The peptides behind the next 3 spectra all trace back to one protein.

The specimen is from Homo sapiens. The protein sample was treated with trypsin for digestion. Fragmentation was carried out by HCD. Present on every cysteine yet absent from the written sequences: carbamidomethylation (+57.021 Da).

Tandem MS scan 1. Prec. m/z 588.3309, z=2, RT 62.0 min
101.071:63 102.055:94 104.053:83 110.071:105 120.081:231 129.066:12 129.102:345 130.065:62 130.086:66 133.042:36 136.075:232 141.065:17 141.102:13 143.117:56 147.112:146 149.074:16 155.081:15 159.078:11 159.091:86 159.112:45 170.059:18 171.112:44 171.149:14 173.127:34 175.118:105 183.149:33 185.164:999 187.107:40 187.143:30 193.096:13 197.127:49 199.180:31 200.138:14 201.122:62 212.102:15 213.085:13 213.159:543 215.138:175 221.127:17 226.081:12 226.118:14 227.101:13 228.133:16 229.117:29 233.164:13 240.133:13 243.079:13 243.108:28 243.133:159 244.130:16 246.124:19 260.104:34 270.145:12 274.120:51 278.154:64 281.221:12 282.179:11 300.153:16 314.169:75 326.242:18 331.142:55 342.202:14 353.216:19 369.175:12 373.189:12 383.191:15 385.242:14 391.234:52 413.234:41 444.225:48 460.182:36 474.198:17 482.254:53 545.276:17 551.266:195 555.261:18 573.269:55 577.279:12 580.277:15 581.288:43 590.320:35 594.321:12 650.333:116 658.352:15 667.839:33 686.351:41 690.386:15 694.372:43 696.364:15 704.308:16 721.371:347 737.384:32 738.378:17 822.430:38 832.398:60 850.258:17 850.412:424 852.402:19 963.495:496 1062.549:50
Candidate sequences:
* LVIEAVCIMK: high
Labelled peaks: 147.112 y1 +K, 278.154 y2 +M, 391.234 y3 +I, 551.266 y4 +C, 650.333 y5 +V, 721.371 y6 +A, 850.412 y7 +E, 963.495 y8 +I, 482.254 y8++, 213.159 b2 +LV, 326.242 b3 +I, 129.102 y1-H2O, 130.086 y1-NH3, 832.398 y7-H2O, 185.164 a2, 143.117 internal-AV-CO, 171.112 internal-AV, 215.138 internal-IE-CO, 243.133 internal-IE, 246.124 internal-CI-CO, 260.104 internal-VC, 274.120 internal-CI, 300.153 internal-EAV, 314.169 internal-IEA, 331.142 internal-AVC, 342.202 internal-VIE, 373.189 internal-VCI, 444.225 internal-AVCI, 460.182 internal-EAVC, 102.055 imm E, 104.053 imm M, 133.042 imm C(cam)

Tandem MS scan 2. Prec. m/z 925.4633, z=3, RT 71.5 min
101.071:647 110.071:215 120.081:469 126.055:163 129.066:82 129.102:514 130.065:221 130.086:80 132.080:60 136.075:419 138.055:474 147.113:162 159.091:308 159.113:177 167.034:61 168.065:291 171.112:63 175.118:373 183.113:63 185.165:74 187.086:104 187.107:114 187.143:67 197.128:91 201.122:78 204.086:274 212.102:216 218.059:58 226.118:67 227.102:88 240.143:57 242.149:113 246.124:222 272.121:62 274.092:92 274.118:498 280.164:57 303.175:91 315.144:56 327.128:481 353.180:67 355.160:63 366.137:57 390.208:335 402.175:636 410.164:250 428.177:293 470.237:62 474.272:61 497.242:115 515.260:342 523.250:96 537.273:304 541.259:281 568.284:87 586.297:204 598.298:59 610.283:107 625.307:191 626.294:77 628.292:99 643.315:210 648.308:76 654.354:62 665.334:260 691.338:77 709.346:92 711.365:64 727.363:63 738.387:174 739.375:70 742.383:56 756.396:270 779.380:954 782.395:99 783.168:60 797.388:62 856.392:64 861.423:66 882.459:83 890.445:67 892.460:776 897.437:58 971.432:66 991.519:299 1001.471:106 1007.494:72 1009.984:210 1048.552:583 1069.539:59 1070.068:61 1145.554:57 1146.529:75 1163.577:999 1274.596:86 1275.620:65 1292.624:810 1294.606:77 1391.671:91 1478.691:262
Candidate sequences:
* SWQIAGLPNDTLSVEN(+0.98)GVINQFSQR: high
Labelled peaks: 175.118 y1 +R, 303.175 y2 +Q, 390.208 y3 +S, 537.273 y4 +F, 665.334 y5 +Q, 779.380 y6 +N, 892.460 y7 +I, 991.519 y8 +V, 1048.552 y9 +G, 1163.577 y10 +N(+0.98), 1292.624 y11 +E, 1391.671 y12 +V, 1009.984 y18++, 274.118 b2 +SW, 402.175 b3 +Q, 515.260 b4 +I, 586.297 b5 +A, 643.315 b6 +G, 756.396 b7 +L, 648.308 y5-NH3, 1145.554 y10-H2O, 1274.596 y11-H2O, 1001.471 y18-NH3++, 497.242 b4-H2O, 568.284 b5-H2O, 625.307 b6-H2O, 626.294 b6-NH3, 738.387 b7-H2O, 739.375 b7-NH3, 246.124 a2, 129.066 internal-AG, 159.113 internal-SV-CO, 171.112 internal-GL, 183.113 internal-LS-H2O, 187.107 internal-SV, 201.122 internal-LS, 212.102 internal-PN, 242.149 internal-QI, 272.121 internal-N(+0.98)GV, 315.144 internal-WQ, 327.128 internal-PND, 428.177 internal-PNDT, 541.259 internal-PNDTL, 628.292 internal-PNDTLS, 101.071 imm Q, 120.081 imm F, 159.091 imm W

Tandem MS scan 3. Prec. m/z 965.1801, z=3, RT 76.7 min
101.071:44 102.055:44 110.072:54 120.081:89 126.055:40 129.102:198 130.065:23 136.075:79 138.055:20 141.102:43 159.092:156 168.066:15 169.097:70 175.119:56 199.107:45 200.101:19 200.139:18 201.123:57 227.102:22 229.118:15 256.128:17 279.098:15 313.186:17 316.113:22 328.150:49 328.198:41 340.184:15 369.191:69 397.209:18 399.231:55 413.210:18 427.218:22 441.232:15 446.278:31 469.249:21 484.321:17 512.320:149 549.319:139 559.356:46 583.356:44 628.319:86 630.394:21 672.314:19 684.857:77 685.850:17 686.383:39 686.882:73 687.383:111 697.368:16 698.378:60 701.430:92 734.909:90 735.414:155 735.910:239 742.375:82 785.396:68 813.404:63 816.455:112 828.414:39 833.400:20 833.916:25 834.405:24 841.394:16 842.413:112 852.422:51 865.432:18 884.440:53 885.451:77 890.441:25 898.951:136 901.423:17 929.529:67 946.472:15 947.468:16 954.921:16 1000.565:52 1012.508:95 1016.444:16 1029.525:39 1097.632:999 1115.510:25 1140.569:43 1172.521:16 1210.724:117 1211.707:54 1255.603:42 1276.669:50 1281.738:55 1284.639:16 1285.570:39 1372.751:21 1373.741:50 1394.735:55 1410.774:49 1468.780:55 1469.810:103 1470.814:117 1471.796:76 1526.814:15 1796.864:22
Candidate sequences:
* KAQAIADDAQKDLDEALPALDAALASLR: high
Labelled peaks: 175.119 y1 +R, 446.278 y4 +ASL, 559.356 y5 +L, 630.394 y6 +A, 701.430 y7 +A, 816.455 y8 +D, 929.529 y9 +L, 1000.565 y10 +A, 1097.632 y11 +P, 549.319 y11++, 1210.724 y12 +L, 1281.738 y13 +A, 1410.774 y14 +E, 200.139 b2 +KA, 328.198 b3 +Q, 399.231 b4 +A, 512.320 b5 +I, 583.356 b6 +A, 698.378 b7 +D, 813.404 b8 +D, 884.440 b9 +A, 1012.508 b10 +Q, 1255.603 b12 +KD, 628.319 b12++, 684.857 b13++ +L, 742.375 b14++ +D, 842.413 b16++ +EA, 898.951 b17++ +L, 947.468 b18++ +P, 833.400 b16-H2O++, 833.916 b16-NH3++, 890.441 b17-NH3++, 484.321 a5, 141.102 internal-PA-CO, 169.097 internal-PA, 200.101 internal-AQ, 201.123 internal-SL, 229.118 internal-DL, 313.186 internal-QAI, 316.113 internal-DEA, 397.209 internal-PALD, 101.071 imm Q, 102.055 imm E

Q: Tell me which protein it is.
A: Dynein axonemal heavy chain 1 (DNAH1, Q9P2D7).